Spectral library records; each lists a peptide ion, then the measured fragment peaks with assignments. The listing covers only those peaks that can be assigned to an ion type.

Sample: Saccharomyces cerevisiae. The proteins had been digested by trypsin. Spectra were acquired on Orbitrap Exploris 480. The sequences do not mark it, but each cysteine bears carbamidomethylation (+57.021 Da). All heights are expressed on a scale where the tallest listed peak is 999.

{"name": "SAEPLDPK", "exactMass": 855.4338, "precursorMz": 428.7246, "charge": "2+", "ms2": {"244.1655": [999, "y2"],"131.0814": [579, "a2"],"159.0764": [467, "b2"],"569.3277": [418, "y5"],"326.1705": [349, "internal PLD"],"102.0548": [235, "E immonium"],"129.1024": [207, "y1-H2O"],"147.1129": [196, "y1"],"226.1550": [105, "y2-H2O"],"698.3703": [104, "y6"],"359.1928": [103, "y3"],"680.3595": [48, "y6-H2O"]}}
Conf.: firm

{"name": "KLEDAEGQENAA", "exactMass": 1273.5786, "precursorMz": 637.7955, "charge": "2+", "ms2": {"686.3338": [999, "b6"],"871.4147": [976, "b8"],"743.3522": [726, "b7"],"1000.4553": [708, "b9"],"161.0923": [594, "y2"],"593.2739": [455, "b11^2+"],"1114.5037": [390, "b10"],"668.3266": [353, "b6-H2O"],"102.0549": [347, "E immonium"],"315.1308": [337, "internal EGQ"]}}
Conf.: firm

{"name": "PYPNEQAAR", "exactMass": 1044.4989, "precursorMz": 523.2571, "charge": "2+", "ms2": {"785.3902": [999, "y7"],"233.1286": [486, "a2"],"393.1991": [214, "y7^2+"],"688.3402": [155, "y6"],"136.0756": [96, "Y immonium"],"948.4562": [89, "y8"],"261.1243": [68, "b2"],"445.2519": [64, "y4"],"574.2905": [62, "y5"],"384.6853": [50, "y7-NH3^2+"],"175.1196": [43, "y1"],"317.1931": [36, "y3"],"212.1039": [34, "internal PN"],"474.7326": [29, "y8^2+"],"671.3108": [28, "y6-NH3"],"341.1441": [27, "internal PNE"],"469.2015": [21, "internal PNEQ"],"158.0920": [14, "y1-NH3"]}}
Conf.: firm

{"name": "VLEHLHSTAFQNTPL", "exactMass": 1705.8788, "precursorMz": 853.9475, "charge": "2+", "ms2": {"229.1546": [999, "y2"],"1135.5918": [253, "b10"],"632.3314": [184, "b11^2+"],"689.3512": [178, "b12^2+"],"1377.6965": [176, "b12"],"1460.7345": [170, "b13-H2O"],"729.4039": [161, "b6"],"1263.6448": [155, "b11"],"592.3469": [140, "b5"],"988.5169": [133, "b9"],"1478.7244": [117, "b13"],"970.5125": [95, "b9-H2O"],"330.2027": [91, "y3"],"816.4428": [89, "b7"],"1107.6008": [89, "a10"],"899.4663": [82, "b8-H2O"],"1450.7524": [76, "a13"],"739.8815": [72, "b13^2+"],"479.2606": [71, "b4"],"494.7648": [69, "b9^2+"],"730.8578": [63, "b13-H2O^2+"],"917.4809": [59, "b8"],"101.0709": [54, "Q immonium"],"554.2997": [54, "y5-H2O"],"276.1345": [50, "internal FQ"],"485.7581": [49, "b9-H2O^2+"],"243.1075": [45, "internal QN"],"213.1595": [44, "b2"],"568.3001": [43, "b10^2+"],"680.8320": [41, "b12-NH3^2+"],"845.4427": [39, "precursor-NH3^2+"],"120.0811": [37, "F immonium"]}}
Conf.: firm